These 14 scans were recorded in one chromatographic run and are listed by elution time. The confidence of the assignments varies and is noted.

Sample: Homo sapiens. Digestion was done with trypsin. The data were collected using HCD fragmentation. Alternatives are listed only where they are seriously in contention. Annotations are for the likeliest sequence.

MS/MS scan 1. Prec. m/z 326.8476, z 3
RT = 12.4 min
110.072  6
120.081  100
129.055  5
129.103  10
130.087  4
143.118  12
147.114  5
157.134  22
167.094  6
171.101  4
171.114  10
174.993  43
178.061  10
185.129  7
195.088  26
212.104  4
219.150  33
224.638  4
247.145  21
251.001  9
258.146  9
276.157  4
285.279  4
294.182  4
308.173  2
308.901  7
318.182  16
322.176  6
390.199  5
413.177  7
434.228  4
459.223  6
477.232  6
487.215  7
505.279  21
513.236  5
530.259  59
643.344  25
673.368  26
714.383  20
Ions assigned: 147.114 -> y(1) | 276.157 -> y(2) | 390.199 -> y(3) | 477.232 -> y(4) | 247.145 -> b(2) | 318.182 -> b(3) | 129.103 -> y(1)-H2O | 130.087 -> y(1)-NH3 | 258.146 -> y(2)-H2O | 459.223 -> y(4)-H2O | 530.259 -> y(5)-H2O | 643.344 -> y(6)-H2O | 322.176 -> y(6)-H2O++ | 714.383 -> y(7)-H2O | 219.150 -> a(2) | 143.118 -> internal VA-CO | 157.134 -> internal AL-CO | 171.114 -> internal VA | 185.129 -> internal AL | 120.081 -> imm(F)
Likeliest peptide: FVALASNEK (prob. 99%)

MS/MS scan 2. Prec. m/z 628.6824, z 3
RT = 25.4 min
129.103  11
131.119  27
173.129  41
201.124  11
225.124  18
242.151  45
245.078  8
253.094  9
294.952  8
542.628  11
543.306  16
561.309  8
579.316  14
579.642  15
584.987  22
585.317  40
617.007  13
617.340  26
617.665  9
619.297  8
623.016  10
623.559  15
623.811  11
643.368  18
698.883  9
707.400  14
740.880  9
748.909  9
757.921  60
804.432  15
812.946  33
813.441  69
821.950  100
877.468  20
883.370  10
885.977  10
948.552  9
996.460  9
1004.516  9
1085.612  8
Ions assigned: 948.552 -> y(9) | 1085.612 -> y(10) | 543.306 -> y(10)++ | 643.368 -> y(12)++ | 707.400 -> y(13)++ | 757.921 -> y(14)++ | 821.950 -> y(15)++ | 885.977 -> y(16)++ | 242.151 -> b(2) | 129.103 -> y(1)-H2O | 698.883 -> y(13)-NH3++ | 748.909 -> y(14)-H2O++ | 812.946 -> y(15)-H2O++ | 813.441 -> y(15)-NH3++ | 877.468 -> y(16)-NH3++ | 225.124 -> b(2)-NH3 | 173.129 -> internal SL-CO | 201.124 -> internal SL
Likeliest peptide: LQQTQSLHSLRSISASK (prob. 90%)

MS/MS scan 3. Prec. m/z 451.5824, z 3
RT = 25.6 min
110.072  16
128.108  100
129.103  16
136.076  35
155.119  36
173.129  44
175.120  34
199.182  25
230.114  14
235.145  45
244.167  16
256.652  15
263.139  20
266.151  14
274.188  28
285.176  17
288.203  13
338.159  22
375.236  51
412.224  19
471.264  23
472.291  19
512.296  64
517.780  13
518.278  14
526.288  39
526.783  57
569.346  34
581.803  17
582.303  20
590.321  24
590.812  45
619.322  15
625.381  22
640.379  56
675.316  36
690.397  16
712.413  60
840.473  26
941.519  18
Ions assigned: 175.120 -> y(1) | 288.203 -> y(2) | 375.236 -> y(3) | 512.296 -> y(4) | 256.652 -> y(4)++ | 625.381 -> y(5) | 712.413 -> y(6) | 840.473 -> y(7) | 941.519 -> y(8) | 471.264 -> y(8)++ | 412.224 -> b(3) | 526.288 -> y(9)-H2O++ | 526.783 -> y(9)-NH3++ | 590.321 -> y(10)-H2O++ | 590.812 -> y(10)-NH3++ | 266.151 -> b(2)-H2O | 128.108 -> a(1) | 230.114 -> internal QT | 110.072 -> imm(H)
Likeliest peptide: [+42.0106]-LQQTQSLHSLR (prob. 99%)

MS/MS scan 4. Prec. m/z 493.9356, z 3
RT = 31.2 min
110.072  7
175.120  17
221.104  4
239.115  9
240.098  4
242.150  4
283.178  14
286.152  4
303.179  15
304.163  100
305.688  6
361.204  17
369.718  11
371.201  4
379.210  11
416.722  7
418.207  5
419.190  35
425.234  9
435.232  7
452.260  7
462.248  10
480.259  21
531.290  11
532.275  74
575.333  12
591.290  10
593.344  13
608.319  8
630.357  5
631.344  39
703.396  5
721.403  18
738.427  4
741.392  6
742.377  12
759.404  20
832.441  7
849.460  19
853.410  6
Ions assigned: 175.120 -> y(1) | 304.163 -> y(2) | 419.190 -> y(3) | 532.275 -> y(4) | 631.344 -> y(5) | 759.404 -> y(6) | 242.150 -> b(2) | 379.210 -> b(3) | 480.259 -> b(4) | 593.344 -> b(5) | 721.403 -> b(6) | 361.204 -> b(6)++ | 849.460 -> b(7) | 425.234 -> b(7)++ | 286.152 -> y(2)-H2O | 741.392 -> y(6)-H2O | 742.377 -> y(6)-NH3 | 371.201 -> y(6)-H2O++ | 435.232 -> y(7)-H2O++ | 462.248 -> b(4)-H2O | 575.333 -> b(5)-H2O | 703.396 -> b(6)-H2O | 832.441 -> b(7)-NH3 | 416.722 -> b(7)-NH3++ | 452.260 -> a(4) | 221.104 -> internal HT-H2O | 239.115 -> internal HT | 110.072 -> imm(H)
Likeliest peptide: LQHTLQQVLDQ[+0.9840]R (prob. 99%)

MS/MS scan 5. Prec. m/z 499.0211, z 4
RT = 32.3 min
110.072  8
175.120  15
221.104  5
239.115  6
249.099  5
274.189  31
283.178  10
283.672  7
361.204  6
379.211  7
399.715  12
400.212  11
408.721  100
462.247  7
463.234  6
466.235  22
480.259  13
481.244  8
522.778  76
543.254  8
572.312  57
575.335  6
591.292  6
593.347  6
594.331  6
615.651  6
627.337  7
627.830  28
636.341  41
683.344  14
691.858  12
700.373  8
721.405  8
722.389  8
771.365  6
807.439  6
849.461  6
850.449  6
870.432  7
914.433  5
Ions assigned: 175.120 -> y(1) | 274.189 -> y(2) | 408.721 -> y(6)++ | 466.235 -> y(7)++ | 522.778 -> y(8)++ | 572.312 -> y(9)++ | 636.341 -> y(10)++ | 700.373 -> y(11)++ | 807.439 -> y(13)++ | 379.211 -> b(3) | 480.259 -> b(4) | 593.347 -> b(5) | 721.405 -> b(6) | 361.204 -> b(6)++ | 849.461 -> b(7) | 399.715 -> y(6)-H2O++ | 400.212 -> y(6)-NH3++ | 914.433 -> y(7)-NH3 | 627.337 -> y(10)-H2O++ | 627.830 -> y(10)-NH3++ | 691.858 -> y(11)-NH3++ | 462.247 -> b(4)-H2O | 463.234 -> b(4)-NH3 | 575.335 -> b(5)-H2O | 722.389 -> b(12)-NH3++ | 221.104 -> internal HT-H2O | 239.115 -> internal HT | 543.254 -> internal QREE | 110.072 -> imm(H)
Likeliest peptide: LQHTLQQVLDQREEVR isolated at M+1 (prob. 90%)

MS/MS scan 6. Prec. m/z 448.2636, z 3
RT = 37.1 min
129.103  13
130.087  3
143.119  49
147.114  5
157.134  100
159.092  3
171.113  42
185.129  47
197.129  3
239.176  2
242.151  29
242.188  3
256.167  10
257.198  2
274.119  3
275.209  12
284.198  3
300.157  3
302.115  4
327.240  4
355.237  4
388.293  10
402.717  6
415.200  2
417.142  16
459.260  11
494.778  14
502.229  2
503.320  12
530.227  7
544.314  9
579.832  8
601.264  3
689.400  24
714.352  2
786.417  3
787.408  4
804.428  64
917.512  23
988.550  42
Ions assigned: 147.114 -> y(1) | 275.209 -> y(2) | 388.293 -> y(3) | 503.320 -> y(4) | 689.400 -> y(5) | 804.428 -> y(6) | 402.717 -> y(6)++ | 917.512 -> y(7) | 459.260 -> y(7)++ | 988.550 -> y(8) | 494.778 -> y(8)++ | 544.314 -> y(9)++ | 579.832 -> y(10)++ | 185.129 -> b(2) | 256.167 -> b(3) | 355.237 -> b(4) | 129.103 -> y(1)-H2O | 130.087 -> y(1)-NH3 | 257.198 -> y(2)-H2O | 786.417 -> y(6)-H2O | 787.408 -> y(6)-NH3 | 157.134 -> a(2) | 327.240 -> a(4) | 143.119 -> internal AV-CO | 171.113 -> internal AV | 242.151 -> internal AVA | 242.188 -> internal IK | 274.119 -> internal N[+0.9840]W-CO | 284.198 -> internal LAV | 300.157 -> internal ALN[+0.9840] | 302.115 -> internal N[+0.9840]W | 415.200 -> internal LN[+0.9840]W | 417.142 -> internal N[+0.9840]WD | 530.227 -> internal LN[+0.9840]WD | 159.092 -> imm(W)
Likeliest peptide: ALAVALN[+0.9840]WDIKK (prob. 99%)

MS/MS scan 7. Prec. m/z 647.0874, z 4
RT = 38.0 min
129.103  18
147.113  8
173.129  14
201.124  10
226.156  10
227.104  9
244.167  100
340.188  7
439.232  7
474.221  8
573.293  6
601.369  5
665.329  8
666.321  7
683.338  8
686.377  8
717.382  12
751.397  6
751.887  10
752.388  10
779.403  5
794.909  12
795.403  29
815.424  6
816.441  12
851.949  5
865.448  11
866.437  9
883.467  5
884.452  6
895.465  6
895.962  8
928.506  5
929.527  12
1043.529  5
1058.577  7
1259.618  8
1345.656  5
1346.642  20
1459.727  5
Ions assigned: 147.113 -> y(1) | 244.167 -> y(2) | 717.382 -> y(6) | 929.527 -> y(8) | 1058.577 -> y(9) | 751.887 -> y(13)++ | 795.403 -> y(14)++ | 851.949 -> y(15)++ | 895.465 -> y(16)++ | 683.338 -> b(6) | 129.103 -> y(1)-H2O | 226.156 -> y(2)-H2O | 439.232 -> b(4)-H2O | 665.329 -> b(6)-H2O | 779.403 -> b(7)-NH3 | 865.448 -> b(8)-H2O | 866.437 -> b(8)-NH3 | 173.129 -> internal LS-CO | 201.124 -> internal LS | 227.104 -> internal PE | 340.188 -> internal PEL | 474.221 -> internal TKED | 752.388 -> y(13)++ M+1 | 895.962 -> y(16)++ M+1
Likeliest peptide: EKQAPELSLSSQ[+0.9840]DLELVTKEDPK (prob. 99%)

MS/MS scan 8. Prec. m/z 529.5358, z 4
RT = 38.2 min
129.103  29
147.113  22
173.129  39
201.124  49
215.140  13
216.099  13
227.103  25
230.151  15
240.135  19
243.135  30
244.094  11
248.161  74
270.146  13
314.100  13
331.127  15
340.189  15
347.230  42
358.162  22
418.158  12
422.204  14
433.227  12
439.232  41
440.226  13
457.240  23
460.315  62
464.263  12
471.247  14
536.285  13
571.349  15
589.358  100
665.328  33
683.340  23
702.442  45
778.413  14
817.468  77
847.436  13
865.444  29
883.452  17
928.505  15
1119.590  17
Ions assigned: 147.113 -> y(1) | 248.161 -> y(2) | 347.230 -> y(3) | 460.315 -> y(4) | 589.358 -> y(5) | 702.442 -> y(6) | 817.468 -> y(7) | 1119.590 -> y(10) | 457.240 -> b(4) | 683.340 -> b(6) | 883.452 -> b(8) | 129.103 -> y(1)-H2O | 571.349 -> y(5)-H2O | 928.505 -> y(8)-NH3 | 464.263 -> y(8)-H2O++ | 240.135 -> b(2)-H2O | 439.232 -> b(4)-H2O | 536.285 -> b(5)-H2O | 665.328 -> b(6)-H2O | 778.413 -> b(7)-H2O | 865.444 -> b(8)-H2O | 433.227 -> b(8)-H2O++ | 230.151 -> a(2) | 173.129 -> internal LS-CO | 201.124 -> internal LS | 215.140 -> internal EL-CO | 216.099 -> internal SQ | 227.103 -> internal PE | 243.135 -> internal EL | 244.094 -> internal QD | 331.127 -> internal SQD | 340.189 -> internal PEL | 358.162 -> internal DLE | 418.158 -> internal SSQD | 471.247 -> internal DLEL
Likeliest peptide: EKQAPELSLSSQDLELVTK (prob. 99%)

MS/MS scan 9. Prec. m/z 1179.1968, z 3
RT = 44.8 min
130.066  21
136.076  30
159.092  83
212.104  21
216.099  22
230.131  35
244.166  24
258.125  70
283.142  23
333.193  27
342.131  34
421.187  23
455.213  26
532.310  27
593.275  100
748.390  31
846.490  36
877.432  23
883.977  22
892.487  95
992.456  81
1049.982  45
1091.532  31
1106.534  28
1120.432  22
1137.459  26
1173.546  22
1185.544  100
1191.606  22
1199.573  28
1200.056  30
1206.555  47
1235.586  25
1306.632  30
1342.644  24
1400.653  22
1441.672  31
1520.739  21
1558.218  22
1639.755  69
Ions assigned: 333.193 -> y(2) | 846.490 -> y(8) | 1191.606 -> y(11) | 1306.632 -> y(12) | 1520.739 -> y(14) | 1049.982 -> y(19)++ | 1106.534 -> y(20)++ | 1199.573 -> y(21)++ | 1342.644 -> y(25)++ | 258.125 -> b(2) | 421.187 -> b(3) | 1137.459 -> b(11) | 1120.432 -> b(11)-NH3 | 230.131 -> a(2) | 216.099 -> internal GGT | 136.076 -> imm(Y) | 159.092 -> imm(W)
Likeliest peptide: WAYNNSDGGTAWISQESFDVDETDSGAGLKWK isolated at M+1 (prob. 60%); or WAYN[+0.9840]NSDGGTAWISQESFDVDETDSGAGLKWK (prob. 15%); or WAYNN[+0.9840]SDGGTAWISQESFDVDETDSGAGLKWK (prob. 10%)

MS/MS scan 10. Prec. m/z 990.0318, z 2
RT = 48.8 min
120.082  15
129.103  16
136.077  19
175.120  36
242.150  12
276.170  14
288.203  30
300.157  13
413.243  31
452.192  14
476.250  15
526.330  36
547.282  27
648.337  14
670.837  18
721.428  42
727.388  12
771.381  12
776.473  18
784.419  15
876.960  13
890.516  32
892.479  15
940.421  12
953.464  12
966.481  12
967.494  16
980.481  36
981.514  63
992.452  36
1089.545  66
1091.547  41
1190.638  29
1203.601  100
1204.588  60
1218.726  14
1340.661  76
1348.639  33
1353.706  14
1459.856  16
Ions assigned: 175.120 -> y(1) | 276.170 -> y(2) | 476.250 -> y(4) | 547.282 -> y(5) | 1089.545 -> y(10) | 1203.601 -> y(11) | 1340.661 -> y(12) | 670.837 -> y(12)++ | 727.388 -> y(13)++ | 876.960 -> y(16)++ | 413.243 -> b(4) | 526.330 -> b(5) | 776.473 -> b(7) | 890.516 -> b(8) | 981.514 -> prec-NH3++ | 300.157 -> internal LAD
Likeliest peptide: LLADLLHNVSQ[+0.9840]NIAAETR (prob. 65%); or LLADLLHNVSQN[+0.9840]IAAETR (prob. 35%)
Localization is not certain.

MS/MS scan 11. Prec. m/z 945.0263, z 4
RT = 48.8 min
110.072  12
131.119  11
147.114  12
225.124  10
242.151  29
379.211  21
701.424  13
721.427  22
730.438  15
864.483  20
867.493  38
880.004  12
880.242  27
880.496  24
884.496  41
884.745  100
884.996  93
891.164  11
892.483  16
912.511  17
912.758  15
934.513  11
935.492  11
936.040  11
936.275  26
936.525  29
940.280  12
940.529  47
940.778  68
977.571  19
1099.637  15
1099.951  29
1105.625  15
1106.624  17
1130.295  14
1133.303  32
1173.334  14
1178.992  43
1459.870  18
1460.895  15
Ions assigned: 147.114 -> y(1) | 701.424 -> y(6) | 864.483 -> y(7) | 977.571 -> y(8) | 1105.625 -> y(9) | 1459.870 -> y(12) | 730.438 -> y(12)++ | 867.493 -> y(21)+++ | 1133.303 -> y(28)+++ | 1178.992 -> y(29)+++ | 884.496 -> y(29)++++ | 242.151 -> b(2) | 379.211 -> b(3) | 891.164 -> b(22)+++ | 721.427 -> y(12)-H2O++ | 225.124 -> b(2)-NH3 | 940.280 -> prec-H2O++++ | 940.529 -> prec-NH3++++ | 110.072 -> imm(H) | 884.745 -> y(29)++++ M+1 | 884.996 -> y(29)++++ M+2 | 940.778 -> prec-NH3++++ M+1 | 1106.624 -> y(9) M+1
Likeliest peptide: LQHTLQQVLDQREEVRQSKQLLQLYLQALEK isolated at M+1 (prob. 55%); or LQHTLQ[+0.9840]QVLDQREEVRQSKQLLQLYLQALEK (prob. 5%); or LQHTLQQ[+0.9840]VLDQREEVRQSKQLLQLYLQALEK (prob. 5%); or LQHTLQQVLDQREEVRQ[+0.9840]SKQLLQLYLQALEK (prob. 5%); or anything else (prob. 30%)

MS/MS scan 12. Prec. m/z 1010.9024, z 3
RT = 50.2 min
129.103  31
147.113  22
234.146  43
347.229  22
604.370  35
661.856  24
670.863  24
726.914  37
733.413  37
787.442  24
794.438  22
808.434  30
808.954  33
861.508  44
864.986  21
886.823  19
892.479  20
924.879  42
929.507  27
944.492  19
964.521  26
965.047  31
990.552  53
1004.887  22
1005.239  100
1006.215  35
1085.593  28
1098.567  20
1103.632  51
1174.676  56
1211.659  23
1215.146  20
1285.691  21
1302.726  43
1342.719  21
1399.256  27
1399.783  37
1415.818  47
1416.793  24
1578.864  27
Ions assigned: 147.113 -> y(1) | 234.146 -> y(2) | 347.229 -> y(3) | 604.370 -> y(6) | 733.413 -> y(7) | 861.508 -> y(8) | 990.552 -> y(9) | 1103.632 -> y(10) | 1174.676 -> y(11) | 1302.726 -> y(12) | 1415.818 -> y(13) | 1578.864 -> y(14) | 1211.659 -> b(10) | 726.914 -> b(12)++ | 808.434 -> b(13)++ | 864.986 -> b(14)++ | 964.521 -> b(16)++ | 1085.593 -> b(18)++ | 1342.719 -> b(23)++ | 1399.256 -> b(24)++ | 129.103 -> y(1)-H2O | 1285.691 -> y(12)-NH3 | 661.856 -> b(11)-NH3++ | 1004.887 -> prec-H2O+++ | 1005.239 -> prec-NH3+++
Likeliest peptide: EEVRQSKQLLQLYLQALEKEGSLLSK (prob. 99%)

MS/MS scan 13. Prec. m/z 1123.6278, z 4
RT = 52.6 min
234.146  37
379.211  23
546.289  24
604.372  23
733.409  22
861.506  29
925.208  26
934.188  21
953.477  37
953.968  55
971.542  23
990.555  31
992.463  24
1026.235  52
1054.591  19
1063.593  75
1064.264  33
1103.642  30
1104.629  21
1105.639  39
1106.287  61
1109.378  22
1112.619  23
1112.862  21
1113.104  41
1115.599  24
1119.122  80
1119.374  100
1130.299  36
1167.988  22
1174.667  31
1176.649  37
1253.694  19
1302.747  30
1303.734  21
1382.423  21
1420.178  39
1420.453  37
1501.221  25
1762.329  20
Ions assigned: 234.146 -> y(2) | 604.372 -> y(6) | 733.409 -> y(7) | 861.506 -> y(8) | 990.555 -> y(9) | 1103.642 -> y(10) | 1174.667 -> y(11) | 1302.747 -> y(12) | 1105.639 -> y(28)+++ | 379.211 -> b(3) | 1176.649 -> b(10) | 971.542 -> b(24)+++ | 1063.593 -> b(26)+++ | 1106.287 -> b(27)+++ | 1119.122 -> prec-NH3++++ | 1119.374 -> prec-NH3++++ M+1
Likeliest peptide: LQHTLQQVLDQREEVRQSKQLLQLYLQALEKEGSLLSK isolated at M+1 (prob. 90%)

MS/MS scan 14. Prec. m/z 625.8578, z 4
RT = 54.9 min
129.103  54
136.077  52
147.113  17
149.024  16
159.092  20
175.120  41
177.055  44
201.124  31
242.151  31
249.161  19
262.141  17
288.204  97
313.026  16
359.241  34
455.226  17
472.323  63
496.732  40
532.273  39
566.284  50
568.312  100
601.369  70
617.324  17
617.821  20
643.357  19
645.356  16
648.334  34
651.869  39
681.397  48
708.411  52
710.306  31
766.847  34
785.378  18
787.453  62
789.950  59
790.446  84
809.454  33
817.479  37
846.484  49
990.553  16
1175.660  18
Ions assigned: 147.113 -> y(1) | 990.553 -> y(9) | 651.869 -> y(12)++ | 708.411 -> y(13)++ | 789.950 -> y(14)++ | 846.484 -> y(15)++ | 455.226 -> b(4) | 568.312 -> b(5) | 681.397 -> b(6) | 809.454 -> b(7) | 129.103 -> y(1)-H2O | 643.357 -> y(12)-NH3++ | 136.077 -> imm(Y) | 790.446 -> y(14)++ M+1
Likeliest peptide: [-17.0265]-QSKQLLQLYLQALEKEGSLLSK (prob. 90%)